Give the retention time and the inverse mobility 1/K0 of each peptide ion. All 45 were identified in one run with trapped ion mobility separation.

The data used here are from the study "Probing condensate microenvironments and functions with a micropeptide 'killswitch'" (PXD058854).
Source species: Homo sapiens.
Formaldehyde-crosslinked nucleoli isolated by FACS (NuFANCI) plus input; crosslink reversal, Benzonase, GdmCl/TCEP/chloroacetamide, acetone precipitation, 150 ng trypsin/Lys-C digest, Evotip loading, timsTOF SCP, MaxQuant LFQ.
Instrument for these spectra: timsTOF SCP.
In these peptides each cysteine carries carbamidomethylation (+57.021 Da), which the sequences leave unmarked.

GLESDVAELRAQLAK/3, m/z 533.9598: 42.9 min, 1/K0 0.803
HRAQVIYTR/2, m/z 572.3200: 12.0 min, 1/K0 0.908
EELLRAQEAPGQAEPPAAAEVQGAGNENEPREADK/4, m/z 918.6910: 28.4 min, 1/K0 1.112
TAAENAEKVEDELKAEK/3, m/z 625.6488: 25.9 min, 1/K0 0.908
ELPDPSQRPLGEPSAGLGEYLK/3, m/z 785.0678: 40.8 min, 1/K0 0.966
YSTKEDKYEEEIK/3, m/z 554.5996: 15.4 min, 1/K0 0.845
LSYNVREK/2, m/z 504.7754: 14.3 min, 1/K0 0.853
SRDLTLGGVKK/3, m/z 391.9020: 15.3 min, 1/K0 0.728
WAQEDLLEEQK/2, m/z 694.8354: 31.5 min, 1/K0 0.989
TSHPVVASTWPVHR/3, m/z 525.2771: 24.0 min, 1/K0 0.839
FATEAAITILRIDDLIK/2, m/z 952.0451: 58.8 min, 1/K0 1.259
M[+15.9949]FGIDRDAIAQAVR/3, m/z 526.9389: 35.6 min, 1/K0 0.806
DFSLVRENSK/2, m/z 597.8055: 24.0 min, 1/K0 0.907
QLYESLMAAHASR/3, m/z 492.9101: 29.3 min, 1/K0 0.816
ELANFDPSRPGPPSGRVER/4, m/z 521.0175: 25.2 min, 1/K0 0.878
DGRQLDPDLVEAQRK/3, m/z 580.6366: 22.6 min, 1/K0 0.876
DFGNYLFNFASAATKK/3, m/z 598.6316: 52.4 min, 1/K0 0.847
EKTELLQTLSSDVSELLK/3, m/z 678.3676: 61.0 min, 1/K0 0.889
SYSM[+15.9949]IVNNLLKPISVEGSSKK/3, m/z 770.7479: 44.8 min, 1/K0 1.042
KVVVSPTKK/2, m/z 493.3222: 10.8 min, 1/K0 0.839
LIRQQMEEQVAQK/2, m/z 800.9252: 17.8 min, 1/K0 1.063
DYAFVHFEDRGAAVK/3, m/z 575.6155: 32.9 min, 1/K0 0.862
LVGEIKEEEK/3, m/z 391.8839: 15.4 min, 1/K0 0.729
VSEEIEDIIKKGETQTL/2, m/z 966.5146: 43.0 min, 1/K0 1.187
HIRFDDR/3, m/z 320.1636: 12.7 min, 1/K0 0.654
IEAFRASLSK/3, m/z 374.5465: 23.5 min, 1/K0 0.738
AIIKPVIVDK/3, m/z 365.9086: 27.2 min, 1/K0 0.730
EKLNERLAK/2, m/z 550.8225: 11.9 min, 1/K0 0.888
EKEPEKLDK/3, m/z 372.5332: 10.8 min, 1/K0 0.731
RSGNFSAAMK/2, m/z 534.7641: 13.7 min, 1/K0 0.849
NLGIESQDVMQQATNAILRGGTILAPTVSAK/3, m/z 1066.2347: 60.6 min, 1/K0 1.287
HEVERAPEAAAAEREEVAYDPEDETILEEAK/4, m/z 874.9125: 33.4 min, 1/K0 1.089
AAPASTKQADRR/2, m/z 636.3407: 10.8 min, 1/K0 0.941
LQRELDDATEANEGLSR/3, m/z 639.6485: 22.0 min, 1/K0 0.857
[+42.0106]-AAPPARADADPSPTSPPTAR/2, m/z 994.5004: 21.8 min, 1/K0 1.167
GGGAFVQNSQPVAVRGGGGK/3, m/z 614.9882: 20.3 min, 1/K0 0.911
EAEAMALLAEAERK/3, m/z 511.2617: 39.4 min, 1/K0 0.837
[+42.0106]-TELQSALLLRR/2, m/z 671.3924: 43.6 min, 1/K0 1.018
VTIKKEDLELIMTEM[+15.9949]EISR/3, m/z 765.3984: 48.5 min, 1/K0 0.941
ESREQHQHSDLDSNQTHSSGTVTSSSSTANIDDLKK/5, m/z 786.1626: 17.3 min, 1/K0 1.023
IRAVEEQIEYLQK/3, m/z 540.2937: 30.6 min, 1/K0 0.823
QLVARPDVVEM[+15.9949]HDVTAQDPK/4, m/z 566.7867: 29.7 min, 1/K0 0.918
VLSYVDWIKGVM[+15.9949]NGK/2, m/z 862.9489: 40.4 min, 1/K0 1.148
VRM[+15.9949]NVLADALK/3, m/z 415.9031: 35.3 min, 1/K0 0.734
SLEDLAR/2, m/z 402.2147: 24.4 min, 1/K0 0.735